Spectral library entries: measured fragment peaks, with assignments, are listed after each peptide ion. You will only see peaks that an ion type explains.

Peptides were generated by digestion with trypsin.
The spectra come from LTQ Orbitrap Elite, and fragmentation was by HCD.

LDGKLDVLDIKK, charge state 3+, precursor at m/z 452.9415
969.523 7% (b9+)
943.575 25% (y8+)
830.502 21% (y7+)
741.417 15% (b7+)
715.477 7% (y6+)
642.357 6% (b6+)
622.368 27% (y11++)
616.404 9% (y5+)
613.354 8% (y11-H2O++)
564.857 16% (y10++)
503.322 20% (y4+)
414.240 11% (b4+)
388.293 10% (y3+)
275.208 12% (y2+)
229.119 16% (b2+)
201.125 11% (a2+)
147.113 50% (y1+)
130.087 16% (y1-NH3+)
129.102 100% (y1-H2O+)
How sure: 99%